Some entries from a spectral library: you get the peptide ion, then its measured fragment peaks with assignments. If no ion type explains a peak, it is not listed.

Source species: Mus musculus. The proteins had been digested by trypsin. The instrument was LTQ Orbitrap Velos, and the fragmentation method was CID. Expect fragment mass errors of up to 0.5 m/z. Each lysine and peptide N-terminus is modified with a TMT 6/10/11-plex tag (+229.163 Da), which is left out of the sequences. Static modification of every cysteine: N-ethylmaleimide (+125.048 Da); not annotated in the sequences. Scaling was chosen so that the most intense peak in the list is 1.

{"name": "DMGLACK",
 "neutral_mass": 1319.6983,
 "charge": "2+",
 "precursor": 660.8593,
 "MZ": [345.19,376.31,448.30,476.19,477.22,533.18,604.30,618.33,646.37,647.47,651.82,675.38,676.45,689.47,717.32,718.30,788.46,789.56,845.46,846.29,945.42,976.52,977.57],
 "height": [0.807,0.270,0.199,0.364,0.070,0.477,0.715,0.255,0.666,0.134,0.332,0.745,0.086,0.092,0.460,0.178,0.272,0.105,0.856,0.107,0.223,1.000,0.149],
 "assignment": ["b1","y1","a2","b2","b2 iso1","b3","y2","a4","b4","b4 iso1","precursor-H2O^2+","y3","y3 iso1","a5","b5","b5 iso1","y4","y4 iso1","y5","y5 iso1","b6","y6","y6 iso1"]}
Chance of being right: 0.99

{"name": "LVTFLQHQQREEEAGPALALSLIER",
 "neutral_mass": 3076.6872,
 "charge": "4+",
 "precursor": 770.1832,
 "MZ": [530.32,542.09,617.36,618.36,647.23,666.22,670.31,722.20,730.49,731.44,741.18,759.95,783.72,801.47,802.38,821.41,914.53,915.51,925.65,931.53,934.69,970.24,998.70,1082.70,1139.65],
 "height": [0.092,0.111,0.258,0.074,0.157,0.488,0.059,1.000,0.218,0.103,0.113,0.346,0.549,0.371,0.132,0.190,0.134,0.077,0.135,0.058,0.104,0.170,0.489,0.168,0.059],
 "assignment": ["y4","y10^2+","y5","y5 iso1","b14^3+","b15^3+","y13^2+","b17^3+","y6","y6 iso1","b10^2+","b18^3+","b19^3+","y7","y7 iso1","b20^3+","y8","y8 iso1","b13-H2O^2+ or b23^3+","b6","b13^2+","b14^2+","b15^2+","y10 or b17^2+","y11"]}
Chance of being right: 0.99

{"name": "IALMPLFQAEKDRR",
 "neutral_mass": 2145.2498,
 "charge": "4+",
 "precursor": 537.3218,
 "MZ": [166.11,175.05,331.22,414.26,427.01,497.16,509.32,527.39,528.42,557.43,566.24,639.96,658.31,663.49,696.47,736.16,744.82,868.46,902.40,908.58],
 "height": [0.178,0.073,0.092,0.112,0.164,0.898,0.165,0.610,0.198,0.127,0.106,0.458,0.868,0.129,0.183,0.228,0.615,0.115,0.073,1.000],
 "assignment": ["y2^2+","y1","y2","b2","y8^3+","y10^3+","b3-H2O","b3","b3 iso1","y7-H2O^2+","y7^2+","y8^2+","b4 or b13^3+","b10-H2O^2+","y9^2+","y10-H2O^2+","y10^2+","b6","y13^2+","b12^2+"]}
Chance of being right: 0.99

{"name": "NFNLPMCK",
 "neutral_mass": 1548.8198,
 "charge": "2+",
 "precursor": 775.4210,
 "MZ": [344.26,376.30,463.26,491.25,604.43,605.31,690.36,718.40,719.38,735.35,766.89,832.43,833.37,945.49,1059.55,1206.55],
 "height": [0.132,0.140,0.070,0.160,0.125,0.391,0.176,0.634,0.114,0.176,0.467,1.000,0.130,0.202,0.131,0.190],
 "assignment": ["b1","y1","a2","b2","y2","b3","a4","b4","b4 iso1","y3","precursor-H2O^2+","y4","y4 iso1","y5","y6","y7"]}
Chance of being right: 0.99